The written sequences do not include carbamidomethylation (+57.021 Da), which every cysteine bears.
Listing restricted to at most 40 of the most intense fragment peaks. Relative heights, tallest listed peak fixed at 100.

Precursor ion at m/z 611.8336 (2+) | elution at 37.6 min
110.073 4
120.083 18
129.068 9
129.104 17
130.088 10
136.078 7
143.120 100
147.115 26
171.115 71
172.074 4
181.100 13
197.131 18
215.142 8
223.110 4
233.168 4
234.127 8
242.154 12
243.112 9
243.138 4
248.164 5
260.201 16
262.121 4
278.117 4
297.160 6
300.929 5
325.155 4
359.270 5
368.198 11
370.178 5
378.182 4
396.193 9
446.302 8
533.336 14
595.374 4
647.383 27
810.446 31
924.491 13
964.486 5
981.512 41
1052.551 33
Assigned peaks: 129.068 AG internal | 129.104 y1-H2O | 130.088 y1-NH3 | 136.078 immonium Y | 143.120 a2 | 147.115 y1 | 171.115 b2 | 172.074 GN internal | 242.154 b3 | 243.112 AGN internal | 260.201 y2 | 278.117 NY internal | 359.270 y3 | 396.193 b5-NH3 | 446.302 y4 | 533.336 y5 | 647.383 y6 | 810.446 y7 | 924.491 y8 | 964.486 y9-NH3 | 981.512 y9 | 1052.551 y10
Assignment: GLAGNYNSSVIK [secure]
Mods: none | Elemental formula: C53H87N15O18 | Theoretical neutral mass: 1221.6354 Da | Share of listed intensity explained: 78% | Bonds covered: 10 of 11 | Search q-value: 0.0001 | Measured neutral mass: 1221.653 Da

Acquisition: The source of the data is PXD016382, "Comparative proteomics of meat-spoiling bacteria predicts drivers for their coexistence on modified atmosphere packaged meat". Recorded for this sample: material: bacterial cells; medium: meat simulation medium; time: exponential growth phase. Proteins were digested with trypsin. Fragmentation by HCD; spectra measured on Q Exactive HF-X.